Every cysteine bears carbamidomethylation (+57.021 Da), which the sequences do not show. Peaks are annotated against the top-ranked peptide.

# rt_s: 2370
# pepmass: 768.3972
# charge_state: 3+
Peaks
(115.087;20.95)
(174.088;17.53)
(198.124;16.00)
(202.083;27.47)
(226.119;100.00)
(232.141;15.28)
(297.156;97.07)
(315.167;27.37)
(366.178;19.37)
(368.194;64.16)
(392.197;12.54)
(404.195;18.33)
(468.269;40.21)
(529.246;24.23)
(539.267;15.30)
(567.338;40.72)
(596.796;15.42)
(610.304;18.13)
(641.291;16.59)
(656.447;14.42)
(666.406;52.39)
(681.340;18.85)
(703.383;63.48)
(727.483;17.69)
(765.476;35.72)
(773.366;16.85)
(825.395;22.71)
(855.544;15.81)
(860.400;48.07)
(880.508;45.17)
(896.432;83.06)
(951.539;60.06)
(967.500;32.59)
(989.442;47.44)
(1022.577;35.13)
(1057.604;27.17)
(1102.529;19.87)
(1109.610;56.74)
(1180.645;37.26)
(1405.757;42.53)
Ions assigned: 232.141 = y2, 468.269 = y4, 567.338 = y5, 666.406 = y6, 765.476 = y7, 880.508 = y8, 951.539 = y9, 1022.577 = y10, 1109.610 = y11, 1180.645 = y12, 1405.757 = y14, 703.383 = y14(2+), 392.197 = b4-H2O, 226.119 = GAP internal, 297.156 = APQ internal, 368.194 = APQA internal
Rank 1: (+42.01)-QAAPCLSGAPQASAADVVVVHGR, probable, 90%
Elemental formula: C97H159N31O32S | Calculated mass: 2302.1488 Da | Share of listed intensity explained: 57% | Bond coverage: 11 of 22 | Protein: 3-ketoacyl-CoA thiolase, peroxisomal (ACAA1, P09110) | Taxon: Homo sapiens | Order not fixed by the main ion series: Q1-A9, P10-Q11, V20-H21, G22-R23

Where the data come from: The sample originates from Homo sapiens. Fragmentation was done with HCD.